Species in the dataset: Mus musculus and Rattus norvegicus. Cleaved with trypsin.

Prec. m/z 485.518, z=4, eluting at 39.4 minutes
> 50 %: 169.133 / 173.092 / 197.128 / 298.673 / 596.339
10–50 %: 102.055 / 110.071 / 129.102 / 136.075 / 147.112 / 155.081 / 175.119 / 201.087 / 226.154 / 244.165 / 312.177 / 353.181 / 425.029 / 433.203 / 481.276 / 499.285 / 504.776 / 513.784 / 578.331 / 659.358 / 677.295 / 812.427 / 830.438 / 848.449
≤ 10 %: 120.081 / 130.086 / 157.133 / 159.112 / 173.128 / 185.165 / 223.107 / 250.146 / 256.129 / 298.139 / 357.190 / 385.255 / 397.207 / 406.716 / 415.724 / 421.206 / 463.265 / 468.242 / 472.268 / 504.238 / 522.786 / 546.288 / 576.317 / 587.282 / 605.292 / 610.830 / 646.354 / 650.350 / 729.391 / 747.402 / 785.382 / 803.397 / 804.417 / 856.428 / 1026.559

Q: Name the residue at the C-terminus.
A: Lysine (K).

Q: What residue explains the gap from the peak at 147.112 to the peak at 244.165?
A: The gap amounts to 97.053; the matching residue is proline (P) at residue mass 97.053.

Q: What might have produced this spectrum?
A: AEPVPKPPPETTVPPGTPK
Confidence: secure, 99%
Could also be: -

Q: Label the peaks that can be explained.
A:
y1 +K	147.112
y2 +P	244.165
y5 +PGT	499.285
y5²⁺	250.146
y6 +P	596.339
y6²⁺	298.673
y12²⁺	610.830
y13²⁺ +P	659.358
b2 +AE	201.087
b3 +P	298.139
b4 +V	397.207
b17²⁺	848.449
y1-H2O	129.102
y1-NH3	130.086
y2-H2O	226.154
y6-H2O	578.331
y10-H2O²⁺	504.776
y13-H2O²⁺	650.350
a2	173.092
int(PG)	155.081
int(PV-CO)	169.133
int(PV)	197.128
int(PGT)	256.129
int(PPGT)	353.181
int(PPPE)	421.206
int(PKPPPE)	646.354
imm(E)	102.055

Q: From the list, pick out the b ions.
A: b2, b3, b4 and b17.